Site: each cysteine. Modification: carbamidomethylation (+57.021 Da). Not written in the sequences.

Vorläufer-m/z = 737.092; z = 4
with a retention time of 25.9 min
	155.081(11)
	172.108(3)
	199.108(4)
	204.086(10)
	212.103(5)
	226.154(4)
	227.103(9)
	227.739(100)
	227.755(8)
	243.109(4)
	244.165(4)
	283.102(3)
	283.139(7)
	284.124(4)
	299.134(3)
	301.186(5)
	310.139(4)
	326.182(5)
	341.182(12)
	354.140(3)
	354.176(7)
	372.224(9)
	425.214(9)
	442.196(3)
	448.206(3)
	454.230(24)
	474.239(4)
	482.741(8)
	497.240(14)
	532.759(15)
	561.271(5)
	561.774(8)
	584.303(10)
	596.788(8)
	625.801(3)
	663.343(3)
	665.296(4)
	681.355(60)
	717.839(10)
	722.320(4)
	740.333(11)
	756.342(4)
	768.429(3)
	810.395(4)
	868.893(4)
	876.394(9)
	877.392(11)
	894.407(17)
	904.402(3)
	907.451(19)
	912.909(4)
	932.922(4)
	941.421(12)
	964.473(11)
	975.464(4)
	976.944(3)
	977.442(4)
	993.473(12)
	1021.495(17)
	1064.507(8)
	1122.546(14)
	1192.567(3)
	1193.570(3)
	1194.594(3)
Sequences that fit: {"GPGAAAGGGSGPGVAGAGNAGCTATGGPEPPDAGPK": "firm, 99%"}
Intensity explained: 66% | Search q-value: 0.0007 | Observed mass: 2944.339 Da | Residues the ladder does not order: G1-P2, G7-G11, P12-G13, G18-A20, G21-T23, P31-D32, P35-K36
Ion assignments: b2 155.081 | int. PE-CO 199.108 | b3 212.103 | y2-H2O 226.154 | int. PE 227.103 | int. AGN 243.109 | y2 244.165 | b4 283.139 | int. GPE 284.124 | int. GSGP 299.134 | y3 301.186 | int. PPD 310.139 | a5 326.182 | y7++ 341.182 | b5 354.176 | y4 372.224 | b6 425.214 | y9++ 454.230 | y10++ 482.741 | y12++ 561.774 | y6 584.303 | y7-H2O 663.343 | b10-H2O 665.296 | y7 681.355 | b11-H2O 722.320 | b11 740.333 | y16++ 756.342 | y8 810.395 | b13-H2O 876.394 | y19++ 877.392 | b13 894.407 | y20-NH3++ 904.402 | y9 907.451 | y20++ 912.909 | y21++ 941.421 | y10 964.473 | b14-H2O 975.464 | y22++ 976.944 | y22++ M+1 977.442 | b14 993.473 | y11 1021.495 | b15 1064.507 | y12 1122.546 | b17 1192.567 | y13 1193.570

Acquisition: The proteins had been digested by trypsin. Peptide fragmentation: HCD.